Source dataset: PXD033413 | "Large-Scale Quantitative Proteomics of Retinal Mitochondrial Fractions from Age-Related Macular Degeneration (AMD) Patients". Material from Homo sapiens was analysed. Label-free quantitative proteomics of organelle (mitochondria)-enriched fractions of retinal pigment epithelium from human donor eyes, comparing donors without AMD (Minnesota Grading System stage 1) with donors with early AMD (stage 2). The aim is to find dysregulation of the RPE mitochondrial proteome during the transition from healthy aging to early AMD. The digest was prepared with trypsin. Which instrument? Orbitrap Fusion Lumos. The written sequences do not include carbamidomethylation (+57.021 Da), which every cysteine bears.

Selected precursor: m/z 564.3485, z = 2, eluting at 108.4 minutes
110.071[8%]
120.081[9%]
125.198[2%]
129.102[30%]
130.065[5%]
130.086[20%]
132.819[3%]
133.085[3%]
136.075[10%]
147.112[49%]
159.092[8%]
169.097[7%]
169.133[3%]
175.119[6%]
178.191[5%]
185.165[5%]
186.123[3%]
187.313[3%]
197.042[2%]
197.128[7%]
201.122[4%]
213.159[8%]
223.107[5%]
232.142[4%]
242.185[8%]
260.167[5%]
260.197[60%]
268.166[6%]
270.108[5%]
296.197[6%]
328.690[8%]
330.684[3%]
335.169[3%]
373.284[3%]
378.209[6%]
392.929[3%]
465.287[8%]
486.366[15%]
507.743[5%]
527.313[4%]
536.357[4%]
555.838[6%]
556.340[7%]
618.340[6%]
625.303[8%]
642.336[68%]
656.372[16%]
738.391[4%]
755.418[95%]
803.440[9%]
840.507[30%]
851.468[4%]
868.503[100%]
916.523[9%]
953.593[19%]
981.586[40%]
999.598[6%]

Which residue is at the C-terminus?
Residue: lysine (K).

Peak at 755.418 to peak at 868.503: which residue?
The gap is 113.085, which matches leucine or isoleucine (L/I), residue mass 113.084.

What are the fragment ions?
| m/z | ion |
|---|---|
| 129.102 | y1-H2O |
| 130.086 | y1-NH3 |
| 147.112 | y1 |
| 159.092 | imm. W |
| 242.185 | y2-H2O |
| 260.197 | y2 |
| 373.284 | y3 |
| 378.209 | b6^2 |
| 486.366 | y4 |
| 527.313 | b4 |
| 555.838 | p-NH3^2 |
| 556.340 | p-NH3^2 iso1 |
| 625.303 | b5-NH3 |
| 642.336 | b5 |
| 738.391 | b6-NH3 |
| 755.418 | b6 |
| 840.507 | a7 |
| 851.468 | b7-NH3 |
| 868.503 | b7 |
| 953.593 | y8-H2O |
| 981.586 | b8 |

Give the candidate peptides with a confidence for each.
RAIWDLILK
Reliability: 85%
Runners-up: RGIWELLLK - 10%
The fragments do not clearly separate these candidates.

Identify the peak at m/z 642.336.
The peak at m/z 642.336 is assigned to b5, which represents the first 5 residues (RAIWD), charge 1+.

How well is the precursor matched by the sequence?
The m/z calculates to 564.3504, so the error is -3.4 ppm.

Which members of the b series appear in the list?
b4, b5, b6, b7 and b8.

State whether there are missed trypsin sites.
1 missed: after R1.